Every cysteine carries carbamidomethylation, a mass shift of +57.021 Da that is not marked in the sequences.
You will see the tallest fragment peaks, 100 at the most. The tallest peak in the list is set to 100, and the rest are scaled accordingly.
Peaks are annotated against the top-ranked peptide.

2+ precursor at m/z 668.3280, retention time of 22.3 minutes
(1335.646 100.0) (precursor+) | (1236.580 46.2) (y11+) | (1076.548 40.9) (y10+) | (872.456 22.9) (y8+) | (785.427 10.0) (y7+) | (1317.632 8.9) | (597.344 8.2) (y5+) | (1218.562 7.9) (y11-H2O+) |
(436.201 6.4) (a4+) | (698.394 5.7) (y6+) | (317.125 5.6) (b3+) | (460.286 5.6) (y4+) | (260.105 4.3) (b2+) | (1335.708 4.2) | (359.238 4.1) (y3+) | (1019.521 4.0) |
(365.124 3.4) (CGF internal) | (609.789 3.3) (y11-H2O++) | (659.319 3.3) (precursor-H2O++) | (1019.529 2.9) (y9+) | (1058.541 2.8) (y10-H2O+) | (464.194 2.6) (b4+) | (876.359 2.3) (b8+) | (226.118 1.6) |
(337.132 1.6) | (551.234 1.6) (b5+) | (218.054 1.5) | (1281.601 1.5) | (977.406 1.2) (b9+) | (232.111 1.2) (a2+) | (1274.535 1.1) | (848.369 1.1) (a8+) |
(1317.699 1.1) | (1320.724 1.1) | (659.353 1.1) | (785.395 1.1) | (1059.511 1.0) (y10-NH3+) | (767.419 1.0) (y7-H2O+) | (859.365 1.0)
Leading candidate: VCGFSSTHTALR
Confidence in the match: 99%
Alternative assignments: nothing close
Modifications: only the fixed ones; Elemental formula: C56H90N18O18S; Calculated mass: 1334.6401 Da; Share of listed intensity explained: 91%; Bonds covered: 9 of 11; Protein's organism: Caulobacter vibrioides

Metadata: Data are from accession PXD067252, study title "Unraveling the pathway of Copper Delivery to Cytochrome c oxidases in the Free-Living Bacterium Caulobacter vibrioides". Species of origin: Caulobacter vibrioides NA1000. Proteolytic enzyme: trypsin. The data come from timsTOF Pro.